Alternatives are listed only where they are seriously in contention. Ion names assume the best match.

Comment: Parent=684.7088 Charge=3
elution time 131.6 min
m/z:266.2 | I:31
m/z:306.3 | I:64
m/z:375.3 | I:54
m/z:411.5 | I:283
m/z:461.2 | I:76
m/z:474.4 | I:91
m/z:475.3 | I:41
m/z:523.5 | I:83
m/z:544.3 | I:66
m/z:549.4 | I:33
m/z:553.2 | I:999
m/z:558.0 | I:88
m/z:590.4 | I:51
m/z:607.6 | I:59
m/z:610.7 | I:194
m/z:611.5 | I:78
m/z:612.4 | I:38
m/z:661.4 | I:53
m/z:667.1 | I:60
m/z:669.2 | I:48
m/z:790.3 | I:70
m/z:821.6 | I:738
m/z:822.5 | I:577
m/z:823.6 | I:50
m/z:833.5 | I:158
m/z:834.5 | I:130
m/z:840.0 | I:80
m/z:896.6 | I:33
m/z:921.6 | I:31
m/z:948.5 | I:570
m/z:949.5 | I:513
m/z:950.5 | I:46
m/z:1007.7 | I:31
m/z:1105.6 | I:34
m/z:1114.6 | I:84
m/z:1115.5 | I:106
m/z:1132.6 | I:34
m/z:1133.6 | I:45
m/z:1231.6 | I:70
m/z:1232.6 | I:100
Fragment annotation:
306.3 → y(5)^2+
375.3 → y(3)
411.5 → y(7)^2+
474.4 → y(4)
523.5 → b(8)^2+
553.2 → y(10)^2+
558.0 → b(9)-H2O^2+
590.4 → b(3)
607.6 → b(10)-H2O^2+
610.7 → y(11)^2+
611.5 → y(5)
612.4 → y(5) M+1
661.4 → b(4)
790.3 → b(13)^2+
821.6 → y(7)
833.5 → b(6)
948.5 → b(7)
1007.7 → y(9)
1114.6 → b(9)-H2O
1115.5 → b(9)-NH3
1132.6 → b(9)
1231.6 → b(10)
Best hit: (tmt)-VFNAGDDPSVPLHVLSR
Conf.: 0.99
Mods: a TMT 6/10/11-plex tag on the N-terminus; Molecular formula: C89[13C]4H147N24[15N]O27; Calculated mass: 2051.1003 Da; Explained intensity: 67%; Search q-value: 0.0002; Protein's organism: Homo sapiens; Observed mass: 2051.105 Da; Order not shown by the fragments: V1-N3, G5-D6, P11-L12, L15-R17

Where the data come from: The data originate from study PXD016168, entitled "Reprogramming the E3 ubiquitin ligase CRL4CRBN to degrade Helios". This one is from Homo sapiens. Conditions of this sample: run type: fraction series; strain: Jurkat; material: cells; health: T-cell acute lymphoblastic leukemia cell line; time: 4 hours; tmt channels: vehicle (DMSO) x3, ALV1 1 µM, ALV2 1 µM; fraction: 7. Proteins were proteolysed with trypsin. The instrument was Orbitrap Fusion Lumos, and the fragmentation method was CID. The fragment scans are low resolution (about ±0.5 m/z).